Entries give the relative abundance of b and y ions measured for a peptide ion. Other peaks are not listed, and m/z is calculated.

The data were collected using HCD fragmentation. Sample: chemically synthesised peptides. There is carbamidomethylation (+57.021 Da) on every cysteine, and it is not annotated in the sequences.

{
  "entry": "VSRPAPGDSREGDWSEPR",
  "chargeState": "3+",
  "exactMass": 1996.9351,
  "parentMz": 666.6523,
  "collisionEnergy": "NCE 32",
  "x": [609.779, 272.172, 780.400, 863.893, 662.816, 828.374, 674.326, 343.209, 175.119, 744.329, 799.371, 846.374, 511.299, 975.417, 488.246, 512.270, 755.855, 779.848, 912.419],
  "RelativeIntensity": [100, 59, 57, 52, 32, 22, 19, 10, 5, 5, 4, 4, 3, 3, 2, 2, 2, 2, 2],
  "ann": ["y10++", "y2+", "b8+", "b16++", "b13++", "y15++", "y5+", "b3+", "y1+", "y13++", "b15++", "y7+", "b5+", "y8+", "y4+", "b10++", "b14++", "y14++", "b17++"]
}

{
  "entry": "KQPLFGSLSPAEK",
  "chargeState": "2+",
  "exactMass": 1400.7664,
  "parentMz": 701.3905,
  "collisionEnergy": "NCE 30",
  "x": [1145.620, 935.483, 257.161, 788.415, 444.245, 573.314, 628.338, 531.277, 147.113, 1048.567, 731.393, 614.366, 644.361, 958.536, 1273.679, 276.155, 467.298, 637.343, 871.504, 1126.625],
  "RelativeIntensity": [100, 20, 19, 18, 16, 15, 14, 9, 7, 6, 4, 3, 3, 3, 3, 2, 2, 2, 2, 2],
  "ann": ["y11+", "y9+", "b2+", "y8+", "y4+", "y11++", "b12++", "y5+", "y1+", "y10+", "y7+", "b5+", "y6+", "b9+", "y12+", "y2+", "b4+", "y12++", "b8+", "b11+"]
}

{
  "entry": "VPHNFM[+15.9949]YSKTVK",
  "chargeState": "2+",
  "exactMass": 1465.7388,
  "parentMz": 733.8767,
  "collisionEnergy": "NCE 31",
  "x": [635.816, 684.342, 147.113, 334.187, 246.181, 347.229, 197.128, 1270.625, 595.299, 660.824, 1019.523, 567.287, 562.356, 742.334, 448.230],
  "RelativeIntensity": [100, 48, 19, 16, 14, 12, 11, 11, 9, 9, 9, 6, 5, 5, 4],
  "ann": ["y10++", "y11++", "y1+", "b3+", "y2+", "y3+", "b2+", "y10+", "b5+", "b11++", "y8+", "y9++", "y5+", "b6+", "b4+"]
}

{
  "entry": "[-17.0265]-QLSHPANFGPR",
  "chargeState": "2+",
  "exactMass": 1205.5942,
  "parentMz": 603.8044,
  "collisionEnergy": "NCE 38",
  "x": [758.394, 449.214, 661.342, 590.305, 329.193, 476.262, 379.701, 448.230, 731.347, 175.119, 272.172, 895.453, 225.123, 546.267, 617.304],
  "RelativeIntensity": [100, 13, 9, 6, 4, 4, 3, 3, 3, 2, 2, 2, 1, 1, 1],
  "ann": ["y7+", "b4+", "y6+", "y5+", "y3+", "y4+", "y7++", "y8++", "b7+", "y1+", "y2+", "y8+", "b2+", "b5+", "b6+"]
}

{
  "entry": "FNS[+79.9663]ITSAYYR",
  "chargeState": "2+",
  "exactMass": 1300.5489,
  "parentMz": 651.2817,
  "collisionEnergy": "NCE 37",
  "x": [760.362, 659.315, 873.446, 572.283, 175.119, 262.119, 501.246, 338.182, 429.117],
  "RelativeIntensity": [100, 40, 20, 18, 17, 15, 14, 7, 5],
  "ann": ["y6+", "y5+", "y7+", "y4+", "y1+", "b2+", "y3+", "y2+", "b3+"]
}

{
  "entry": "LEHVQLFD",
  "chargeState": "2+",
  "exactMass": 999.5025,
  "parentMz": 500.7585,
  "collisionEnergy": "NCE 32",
  "x": [607.320, 720.404, 281.113, 380.193, 479.261, 134.045, 304.164, 243.134, 621.324, 867.472, 360.706],
  "RelativeIntensity": [100, 72, 36, 36, 29, 28, 17, 8, 4, 3, 2],
  "ann": ["b5+", "b6+", "y2+", "b3+", "b4+", "y1+", "b5++", "b2+", "y5+", "b7+", "b6++"]
}

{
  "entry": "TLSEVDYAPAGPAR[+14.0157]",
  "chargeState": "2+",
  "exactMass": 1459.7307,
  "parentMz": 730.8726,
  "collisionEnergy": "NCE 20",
  "x": [582.336, 931.463, 653.373, 879.409, 816.436, 623.807, 530.282, 1030.532, 645.309, 215.139, 431.214, 1246.606, 414.246, 808.372],
  "RelativeIntensity": [100, 61, 54, 34, 26, 22, 17, 17, 15, 13, 7, 7, 6, 6],
  "ann": ["y6+", "y9+", "y7+", "b8+", "y8+", "y12++", "b5+", "y10+", "b6+", "b2+", "b4+", "y12+", "y4+", "b7+"]
}

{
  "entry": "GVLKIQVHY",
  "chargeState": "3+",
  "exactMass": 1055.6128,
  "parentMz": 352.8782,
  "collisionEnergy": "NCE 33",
  "x": [319.140, 659.351, 418.208, 394.227, 157.097, 546.267, 787.446, 182.081, 270.181, 450.769],
  "RelativeIntensity": [100, 54, 26, 23, 16, 15, 12, 11, 8, 7],
  "ann": ["y2+", "y5+", "y3+", "y6++", "b2+", "y4+", "y6+", "y1+", "b3+", "y7++"]
}

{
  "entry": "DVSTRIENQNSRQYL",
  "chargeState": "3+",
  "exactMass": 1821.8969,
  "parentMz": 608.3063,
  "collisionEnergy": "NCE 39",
  "x": [804.908, 215.103, 132.102, 780.400, 666.357, 801.410, 700.847, 295.165, 761.392, 915.453, 1022.501, 1151.544, 579.325, 764.877, 908.458, 710.868, 1264.628, 672.367, 1157.555],
  "RelativeIntensity": [100, 29, 26, 25, 20, 17, 13, 11, 11, 11, 10, 9, 8, 8, 6, 5, 4, 3, 3],
  "ann": ["y13++", "b2+", "y1+", "y6+", "y5+", "b7+", "b12++", "y2+", "y12++", "b8+", "y8+", "y9+", "y4+", "b13++", "y7+", "y11++", "y10+", "b6+", "b10+"]
}